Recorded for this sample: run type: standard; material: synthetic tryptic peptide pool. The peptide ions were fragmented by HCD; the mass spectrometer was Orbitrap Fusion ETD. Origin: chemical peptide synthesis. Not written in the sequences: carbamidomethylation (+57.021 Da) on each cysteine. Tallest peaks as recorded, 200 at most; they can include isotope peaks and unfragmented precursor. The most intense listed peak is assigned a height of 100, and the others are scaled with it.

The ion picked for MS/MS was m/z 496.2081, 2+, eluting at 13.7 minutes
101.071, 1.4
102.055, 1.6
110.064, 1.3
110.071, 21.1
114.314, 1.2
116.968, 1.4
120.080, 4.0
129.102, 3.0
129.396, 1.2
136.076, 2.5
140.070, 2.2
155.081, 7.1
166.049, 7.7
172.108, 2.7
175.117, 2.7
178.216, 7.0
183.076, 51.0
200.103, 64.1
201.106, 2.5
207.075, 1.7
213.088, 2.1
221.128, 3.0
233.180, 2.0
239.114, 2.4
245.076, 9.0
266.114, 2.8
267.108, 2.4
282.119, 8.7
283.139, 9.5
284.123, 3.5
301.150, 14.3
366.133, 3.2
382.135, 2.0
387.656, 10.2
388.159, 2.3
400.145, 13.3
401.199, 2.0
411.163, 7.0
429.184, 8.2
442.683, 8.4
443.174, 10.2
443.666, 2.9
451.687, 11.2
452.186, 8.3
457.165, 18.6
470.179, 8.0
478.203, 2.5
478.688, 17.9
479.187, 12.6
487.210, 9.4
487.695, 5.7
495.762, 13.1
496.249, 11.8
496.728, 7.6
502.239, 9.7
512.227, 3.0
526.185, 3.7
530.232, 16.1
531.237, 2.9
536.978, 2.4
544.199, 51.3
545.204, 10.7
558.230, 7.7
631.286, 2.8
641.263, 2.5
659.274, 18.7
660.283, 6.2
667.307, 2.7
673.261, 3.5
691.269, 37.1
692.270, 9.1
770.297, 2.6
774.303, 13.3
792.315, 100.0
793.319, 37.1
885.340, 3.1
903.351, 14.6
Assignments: 101.071 imm(Q), 102.055 imm(E), 110.071 imm(H), 120.080 imm(F), 172.108 a2, 183.076 b2-NH3, 200.103 b2, 201.106 b2 iso1, 239.114 internal HE-CO, 245.076 y2-H2O, 267.108 internal HE, 282.119 internal SGH, 283.139 b3-H2O, 284.123 b3-NH3, 301.150 b3, 382.135 y3-H2O, 387.656 y7-H2O^2+, 388.159 y7-H2O^2+ iso1, 400.145 y3, 411.163 internal SGHE, 429.184 internal FSGH, 451.687 y8-H2O^2+, 452.186 y8-H2O^2+ iso1, 457.165 y4, 487.695 precursor-NH3^2+, 526.185 y5-H2O, 544.199 y5, 545.204 y5 iso1, 673.261 y6-H2O, 691.269 y6, 692.270 y6 iso1, 774.303 y7-H2O, 792.315 y7, 793.319 y7 iso1, 903.351 y8-NH3
Peptide call: AQTFSGHED
Probability correct: 99%
Matched intensity: 70%
Bonds covered: 5 of 8
Termini: one end was not made by the enzyme
Stretches of unproven order: A1-Q2, H7-D9